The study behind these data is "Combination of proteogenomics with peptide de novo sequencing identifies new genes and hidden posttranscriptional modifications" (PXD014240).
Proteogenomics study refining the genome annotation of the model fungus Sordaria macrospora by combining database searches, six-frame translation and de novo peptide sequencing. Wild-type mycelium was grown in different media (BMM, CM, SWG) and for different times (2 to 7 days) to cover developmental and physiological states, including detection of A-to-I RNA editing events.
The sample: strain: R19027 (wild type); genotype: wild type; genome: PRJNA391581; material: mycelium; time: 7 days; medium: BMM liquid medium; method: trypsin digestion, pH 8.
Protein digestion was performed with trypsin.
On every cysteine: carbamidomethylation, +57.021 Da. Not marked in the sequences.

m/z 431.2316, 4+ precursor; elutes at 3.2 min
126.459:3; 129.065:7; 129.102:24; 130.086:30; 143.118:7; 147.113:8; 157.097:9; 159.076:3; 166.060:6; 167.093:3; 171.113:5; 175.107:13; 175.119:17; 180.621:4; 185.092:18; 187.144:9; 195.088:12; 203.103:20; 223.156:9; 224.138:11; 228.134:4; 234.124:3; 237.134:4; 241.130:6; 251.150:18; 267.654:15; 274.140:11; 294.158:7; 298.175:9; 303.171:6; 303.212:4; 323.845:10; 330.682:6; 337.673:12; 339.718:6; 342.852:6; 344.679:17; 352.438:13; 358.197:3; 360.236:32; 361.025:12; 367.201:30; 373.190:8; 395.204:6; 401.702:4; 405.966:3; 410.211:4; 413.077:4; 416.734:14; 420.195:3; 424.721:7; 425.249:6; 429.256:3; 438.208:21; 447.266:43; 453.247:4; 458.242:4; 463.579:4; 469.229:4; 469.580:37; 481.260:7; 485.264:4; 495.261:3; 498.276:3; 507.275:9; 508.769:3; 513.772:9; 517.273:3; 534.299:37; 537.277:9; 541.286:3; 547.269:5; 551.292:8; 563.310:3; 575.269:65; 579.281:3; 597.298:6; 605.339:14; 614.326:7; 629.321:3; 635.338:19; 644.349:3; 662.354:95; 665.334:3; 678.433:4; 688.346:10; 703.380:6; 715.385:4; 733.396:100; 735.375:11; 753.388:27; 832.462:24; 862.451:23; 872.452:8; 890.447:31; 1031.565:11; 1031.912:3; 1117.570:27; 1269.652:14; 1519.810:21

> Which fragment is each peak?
{"y1": 175.119, "y2": 303.212, "y3": 360.236, "y3++": 180.621, "y4": 447.266, "y4++": 224.138, "y5": 534.299, "y5++": 267.654, "y6": 605.339, "y6++": 303.171, "y7": 662.354, "y8": 733.396, "y8++": 367.201, "y9": 832.462, "y9++": 416.734, "y10++": 485.264, "y10+++": 323.845, "y11++": 513.772, "y11+++": 342.852, "y12++": 563.310, "y14": 1269.652, "y14++": 635.338, "y15+++": 469.580, "y15++++": 352.438, "y16": 1519.810, "y16+++": 507.275, "y17++++": 405.966, "b2": 203.103, "b4": 453.247, "b6": 597.298, "b8": 753.388, "b9": 890.447, "b10++": 495.261, "b12": 1117.570, "y4-H2O": 429.256, "y5-NH3": 517.273, "y7-H2O": 644.349, "y8-H2O": 715.385, "y8-H2O++": 358.197, "b2-H2O": 185.092, "b3-H2O": 298.175, "b8-H2O": 735.375, "b14-H2O++": 629.321, "a2": 175.107, "a4": 425.249, "a9": 862.451, "internal AG": 129.065, "internal VG-CO": 129.102, "internal VA-CO": 143.118, "internal VG": 157.097, "internal AS": 159.076, "internal HG-CO": 167.093, "internal VA": 171.113, "internal HG": 195.088, "internal LH-CO": 223.156, "internal VAG": 228.134, "internal HV": 237.134, "internal LH": 251.150, "internal VGH": 294.158, "internal LHGS": 395.204}

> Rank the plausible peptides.
1. TTLHGSVGHVAGASSGKR, probability 99%